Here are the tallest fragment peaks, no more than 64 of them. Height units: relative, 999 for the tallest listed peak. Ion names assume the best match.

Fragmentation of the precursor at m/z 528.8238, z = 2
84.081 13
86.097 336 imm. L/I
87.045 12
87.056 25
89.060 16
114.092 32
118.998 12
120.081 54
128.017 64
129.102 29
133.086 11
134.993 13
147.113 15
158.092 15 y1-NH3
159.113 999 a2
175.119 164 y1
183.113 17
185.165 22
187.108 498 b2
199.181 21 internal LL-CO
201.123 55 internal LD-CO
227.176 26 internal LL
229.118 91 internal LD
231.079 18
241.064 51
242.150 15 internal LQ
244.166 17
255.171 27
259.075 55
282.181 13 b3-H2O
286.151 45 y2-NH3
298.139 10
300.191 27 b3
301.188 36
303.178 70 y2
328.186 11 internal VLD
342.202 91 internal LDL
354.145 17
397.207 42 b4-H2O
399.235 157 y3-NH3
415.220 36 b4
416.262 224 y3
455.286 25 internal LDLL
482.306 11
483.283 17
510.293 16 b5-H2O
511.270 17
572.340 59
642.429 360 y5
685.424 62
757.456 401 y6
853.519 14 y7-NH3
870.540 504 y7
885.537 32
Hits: {"SVLDLLLQR": "99%"}
Intensity explained: 85%; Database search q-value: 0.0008; Protein: Protein DOP1 (DOP1, Q03921); Residues: 300-308; Protein's organism: Saccharomyces cerevisiae

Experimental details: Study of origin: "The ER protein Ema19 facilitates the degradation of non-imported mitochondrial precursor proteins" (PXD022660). Species in the dataset: Chlamydomonas reinhardtii and Saccharomyces cerevisiae. Experimental condition: material: cell lysate; medium: full medium with 2% glucose; extract: GFP-Trap co-immunoprecipitation, on-bead tryptic digest. Digestion protease: trypsin. Measurements were performed with Q Exactive HF as the instrument. Peaks come from MaxQuant's processed lists, in which most multiply charged fragments are given as 1+.